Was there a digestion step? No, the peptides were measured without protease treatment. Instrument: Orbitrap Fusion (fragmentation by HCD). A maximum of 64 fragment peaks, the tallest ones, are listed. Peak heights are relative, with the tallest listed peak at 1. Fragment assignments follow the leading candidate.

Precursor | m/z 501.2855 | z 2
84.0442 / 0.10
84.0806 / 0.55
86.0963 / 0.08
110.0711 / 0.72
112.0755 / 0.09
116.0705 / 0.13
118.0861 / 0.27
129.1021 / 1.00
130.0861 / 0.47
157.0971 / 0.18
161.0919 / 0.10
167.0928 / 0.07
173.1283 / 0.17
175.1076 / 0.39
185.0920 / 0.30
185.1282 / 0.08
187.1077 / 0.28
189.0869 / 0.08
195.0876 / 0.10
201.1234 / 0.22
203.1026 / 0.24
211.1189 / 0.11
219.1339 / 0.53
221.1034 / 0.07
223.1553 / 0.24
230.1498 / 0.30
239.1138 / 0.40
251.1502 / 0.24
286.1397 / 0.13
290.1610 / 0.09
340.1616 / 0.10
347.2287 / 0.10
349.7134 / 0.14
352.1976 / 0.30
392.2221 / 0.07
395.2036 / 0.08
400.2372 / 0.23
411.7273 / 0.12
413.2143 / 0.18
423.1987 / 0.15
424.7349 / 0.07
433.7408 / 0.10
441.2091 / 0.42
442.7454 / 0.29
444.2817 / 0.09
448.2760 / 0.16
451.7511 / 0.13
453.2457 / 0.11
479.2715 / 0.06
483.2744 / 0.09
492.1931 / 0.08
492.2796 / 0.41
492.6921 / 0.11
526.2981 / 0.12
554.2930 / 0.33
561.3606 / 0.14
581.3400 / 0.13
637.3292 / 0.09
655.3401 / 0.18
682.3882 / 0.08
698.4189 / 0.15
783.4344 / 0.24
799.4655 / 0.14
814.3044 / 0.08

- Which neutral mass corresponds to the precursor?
  1000.556 Da = 2 × (m/z − 1.00728).

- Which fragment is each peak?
  Imm-K-NH3 at 84.0806, Imm-L/I at 86.0963, Imm-H at 110.0711, y1 at 118.0861, a2 at 175.1076, b2-H2O at 185.0920, y2-H2O at 201.1234, b2 at 203.1026, internal TH-CO at 211.1189, y2 at 219.1339, internal TH-H2O at 221.1034, internal HI-CO at 223.1553, internal TK at 230.1498, internal TH at 239.1138, internal HI at 251.1502, b3-H2O at 286.1397, internal TTH at 340.1616, y3 at 347.2287, y6++ at 349.7134, internal THI at 352.1976, b7++ at 392.2221, y7++ at 400.2372, a4 at 413.2143, b4-H2O at 423.1987, b8-H2O++ at 433.7408, b4 at 441.2091, b8++ at 442.7454, internal ITKT at 444.2817, y4 at 448.2760, internal TTHI at 453.2457, parent-H2O++ at 492.2796, a5 at 526.2981, b5 at 554.2930, y5 at 561.3606, b6-H2O at 637.3292, b6 at 655.3401, y6 at 698.4189, b7 at 783.4344, y7 at 799.4655

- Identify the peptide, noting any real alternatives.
  TTTHITKTV
Certainty: 0.99

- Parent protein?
  Band 4.1-like protein 2 (EPB41L2, O43491), residues 937 to 945 (not unique: other genes encoding it, 1).

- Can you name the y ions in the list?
  y1, y2, y3, y4, y5, y6 and y7.